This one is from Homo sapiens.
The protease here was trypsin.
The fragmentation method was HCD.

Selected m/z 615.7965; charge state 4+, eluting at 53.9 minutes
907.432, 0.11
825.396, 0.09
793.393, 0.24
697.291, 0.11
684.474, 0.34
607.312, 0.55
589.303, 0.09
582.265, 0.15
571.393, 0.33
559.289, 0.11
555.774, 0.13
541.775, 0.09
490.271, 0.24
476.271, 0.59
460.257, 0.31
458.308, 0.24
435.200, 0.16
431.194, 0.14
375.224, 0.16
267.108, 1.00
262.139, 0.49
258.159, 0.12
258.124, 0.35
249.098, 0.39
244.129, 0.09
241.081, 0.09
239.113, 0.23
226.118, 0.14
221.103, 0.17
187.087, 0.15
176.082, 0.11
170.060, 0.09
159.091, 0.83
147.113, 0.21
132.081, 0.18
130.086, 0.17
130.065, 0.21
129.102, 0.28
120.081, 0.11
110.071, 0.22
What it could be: {"HEPAFDKWVIEEANWMTLDK isolated at M+1": "probable"}
Mods: none | Chemical formula: C113H163N27O33S | Calculated mass: 2458.1627 Da | Bonds covered: 13 of 19 | Taxon: Homo sapiens
Peak annotations:
110.071 Imm-H
120.081 Imm-F
129.102 y1-H2O
130.086 y1-NH3
147.113 y1
159.091 Imm-W
239.113 a2
244.129 y2-H2O
249.098 b2-H2O
262.139 y2
267.108 b2
375.224 y3
431.194 internal PAFD
435.200 b4
476.271 y4
555.774 b9²⁺
559.289 internal PAFDK
582.265 b5
589.303 y5-H2O
607.312 y5
697.291 b6
793.393 y6
825.396 b7
907.432 y7